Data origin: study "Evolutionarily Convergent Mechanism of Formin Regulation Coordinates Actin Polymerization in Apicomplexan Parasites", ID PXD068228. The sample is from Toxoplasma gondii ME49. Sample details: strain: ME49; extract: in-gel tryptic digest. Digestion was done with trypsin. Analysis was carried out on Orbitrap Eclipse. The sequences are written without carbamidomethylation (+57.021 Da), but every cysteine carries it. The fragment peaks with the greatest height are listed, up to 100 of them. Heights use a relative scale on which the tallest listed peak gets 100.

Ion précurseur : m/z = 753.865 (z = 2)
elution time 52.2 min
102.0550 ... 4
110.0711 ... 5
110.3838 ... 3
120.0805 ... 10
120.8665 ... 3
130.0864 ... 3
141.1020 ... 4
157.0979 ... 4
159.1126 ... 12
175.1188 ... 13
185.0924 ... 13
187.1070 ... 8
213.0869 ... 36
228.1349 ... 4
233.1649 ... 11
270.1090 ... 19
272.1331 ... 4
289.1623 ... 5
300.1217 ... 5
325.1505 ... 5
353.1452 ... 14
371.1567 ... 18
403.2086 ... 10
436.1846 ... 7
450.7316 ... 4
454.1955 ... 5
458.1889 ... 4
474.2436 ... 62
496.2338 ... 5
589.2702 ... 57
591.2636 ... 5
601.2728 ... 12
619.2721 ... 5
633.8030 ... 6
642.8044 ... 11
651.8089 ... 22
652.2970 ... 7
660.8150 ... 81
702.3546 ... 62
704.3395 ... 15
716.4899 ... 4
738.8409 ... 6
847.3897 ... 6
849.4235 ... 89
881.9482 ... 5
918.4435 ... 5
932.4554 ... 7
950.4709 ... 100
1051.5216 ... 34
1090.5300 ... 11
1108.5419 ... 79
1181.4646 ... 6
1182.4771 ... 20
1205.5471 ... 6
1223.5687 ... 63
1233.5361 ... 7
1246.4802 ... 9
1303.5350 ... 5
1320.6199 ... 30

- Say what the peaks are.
  175.1188 [y1], 289.1623 [y2], 403.2086 [y3], 474.2436 [y4], 589.2702 [y5], 702.3546 [y6], 849.4235 [y7], 950.4709 [y8], 1051.5216 [y9], 1108.5419 [y10], 1223.5687 [y11], 1320.6199 [y12], 660.8150 [y12(2+)], 187.1070 [b2], 272.1331 [y2-NH3], 932.4554 [y8-H2O], 1090.5300 [y10-H2O], 1205.5471 [y11-H2O], 651.8089 [y12-H2O(2+)], 652.2970 [y12-NH3(2+)], 159.1126 [a2], 157.0979 [internal SP-CO], 185.0924 [internal SP], 213.0869 [internal PD], 270.1090 [internal PDG], 300.1217 [internal SPD], 371.1567 [internal PDGT], 619.2721 [internal PDGTTF], 120.0805 [imm. F]

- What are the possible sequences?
  VSPDGTTFLDANNR
Conf.: 99%

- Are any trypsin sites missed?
  None.